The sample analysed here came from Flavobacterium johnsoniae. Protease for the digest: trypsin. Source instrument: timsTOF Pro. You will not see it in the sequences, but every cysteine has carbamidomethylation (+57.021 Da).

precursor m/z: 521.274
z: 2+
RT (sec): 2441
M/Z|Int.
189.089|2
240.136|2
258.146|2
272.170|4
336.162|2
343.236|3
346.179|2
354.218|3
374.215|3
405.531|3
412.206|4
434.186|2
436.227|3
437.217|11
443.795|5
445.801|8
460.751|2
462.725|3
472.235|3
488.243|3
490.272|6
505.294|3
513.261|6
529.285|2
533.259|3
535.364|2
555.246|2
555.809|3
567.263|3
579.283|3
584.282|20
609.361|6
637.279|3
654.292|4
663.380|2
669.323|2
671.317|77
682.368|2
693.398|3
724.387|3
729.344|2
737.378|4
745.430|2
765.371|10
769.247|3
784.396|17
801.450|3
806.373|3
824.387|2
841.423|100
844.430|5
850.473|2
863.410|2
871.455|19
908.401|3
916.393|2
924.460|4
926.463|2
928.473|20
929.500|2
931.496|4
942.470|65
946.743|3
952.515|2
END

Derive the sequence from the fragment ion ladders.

The precursor's neutral mass is 1040.533 Da, given m/z 521.274 and charge 2+.

For the y series, read from the C-terminus and start from water plus a proton (19.018):
y 437.217: +418.199 = unidentified residues
y 584.282: +147.065 = F
y 671.317: +87.035 = S
y 784.396: +113.079 = L/I
y 841.423: +57.027 = G
y 942.470: +101.047 = T
Gap between the last y ion and the whole peptide (MH+): 99.07 = V

These steps get as far as VTGLSF[418.199 Da], leaving the gaps open. L = Leu or Ile.

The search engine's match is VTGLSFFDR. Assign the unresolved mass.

FDR weighs 418.196, for the gap of 418.199.
Its calculated mass is 1040.529 Da, and the precursor gives 1040.533.

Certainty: high, 99%
Assigned peaks: 437.22 [y3], 584.28 [y4], 671.32 [y5], 336.16 [y5^2], 784.40 [y6], 841.42 [y7], 942.47 [y8], 258.15 [b3], 567.26 [y4-NH3], 654.29 [y5-NH3], 412.21 [y7-H2O^2], 924.46 [y8-H2O], 240.14 [b3-H2O]